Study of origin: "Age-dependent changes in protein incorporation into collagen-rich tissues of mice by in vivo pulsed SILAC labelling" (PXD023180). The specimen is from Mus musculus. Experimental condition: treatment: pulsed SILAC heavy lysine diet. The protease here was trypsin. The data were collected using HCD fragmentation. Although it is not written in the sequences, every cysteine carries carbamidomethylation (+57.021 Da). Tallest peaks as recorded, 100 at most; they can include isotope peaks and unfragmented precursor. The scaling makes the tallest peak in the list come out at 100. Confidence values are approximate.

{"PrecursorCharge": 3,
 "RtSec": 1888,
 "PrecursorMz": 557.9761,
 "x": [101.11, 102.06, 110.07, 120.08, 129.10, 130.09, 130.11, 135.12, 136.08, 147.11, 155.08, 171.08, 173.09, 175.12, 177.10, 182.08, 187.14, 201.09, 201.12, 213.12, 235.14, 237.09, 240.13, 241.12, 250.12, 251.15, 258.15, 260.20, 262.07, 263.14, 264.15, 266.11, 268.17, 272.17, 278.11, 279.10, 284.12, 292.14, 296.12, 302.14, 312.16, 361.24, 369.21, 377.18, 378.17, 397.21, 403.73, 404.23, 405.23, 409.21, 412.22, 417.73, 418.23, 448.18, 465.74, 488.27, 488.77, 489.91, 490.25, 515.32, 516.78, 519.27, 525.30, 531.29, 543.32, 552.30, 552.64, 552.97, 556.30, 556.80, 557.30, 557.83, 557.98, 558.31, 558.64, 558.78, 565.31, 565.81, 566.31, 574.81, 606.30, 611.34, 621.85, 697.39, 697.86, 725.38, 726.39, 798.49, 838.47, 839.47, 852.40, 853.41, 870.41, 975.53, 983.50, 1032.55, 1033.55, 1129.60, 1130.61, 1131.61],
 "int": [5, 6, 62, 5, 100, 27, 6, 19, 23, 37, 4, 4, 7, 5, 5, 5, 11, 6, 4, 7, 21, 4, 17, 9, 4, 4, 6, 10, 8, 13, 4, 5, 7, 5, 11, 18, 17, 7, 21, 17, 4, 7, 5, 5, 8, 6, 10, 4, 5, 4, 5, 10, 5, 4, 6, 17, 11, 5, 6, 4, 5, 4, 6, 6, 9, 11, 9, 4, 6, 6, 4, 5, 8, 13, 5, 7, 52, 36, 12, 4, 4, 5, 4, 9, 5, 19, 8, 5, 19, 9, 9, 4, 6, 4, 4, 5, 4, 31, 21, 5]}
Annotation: 129.10 y1-18, 110.07 imm H, 565.31 y10^2+, 147.11 y1, 565.81 y10^2+ M+1, 1129.60 y10, 130.09 y1-17, 136.08 imm Y, 1130.61 y10 M+1, 838.47 y7, 725.38 y6, 302.14 int. EAT, 284.12 int. EAT-18, 240.13 b2-18, 488.27 y8^2+, 558.31 parent^3+ M+1, 566.31 y10^2+ M+2, 552.30 parent-17^3+, 488.77 y8^2+ M+1, 260.20 y2, 417.73 b8^2+, 552.64 parent-17^3+ M+1, 839.47 y7 M+1, 697.39 b7, 543.32 b5, 241.12 b2-17, 557.98 parent^3+, 726.39 y6 M+1, 292.14 int. PGH, 173.09 int. AT, 268.17 int. IPG, 361.24 y3, 102.06 imm E, 130.11 y1-18 M+1, 531.29 b10^2+, 525.30 b5-18, 258.15 b2, 201.09 int. EA, 556.80 y10-18^2+ M+1, 556.30 y10-18^2+, 611.34 y5, 516.78 y9^2+, 1131.61 y10 M+2, 405.23 int. IPGH, 101.11 a1, 412.22 b4-18, 1032.55 y9, 697.86 b13-18^2+, 558.64 parent^3+ M+2, 418.23 b8^2+ M+1, 369.21 int. TIPG, 515.32 a5, 155.08 int. PG, 574.81 b11^2+, 1033.55 y9 M+1, 621.85 y11^2+, 606.30 int. PGHLNS, 557.30 y10-18^2+ M+2, 975.53 y8, 409.21 b8-17^2+, 312.16 b3-17, 552.97 parent-17^3+ M+2, 251.15 int. HL, 519.27 int. PGHLN
Best hit: KEATIPGHLNSYTIK (confidence 0.99)
Modified residues: none
Monoisotopic mass: 1670.8992 Da
Cleavages seen: 12 of 14
Taxon: Mus musculus
Cleavage: one end was not made by the enzyme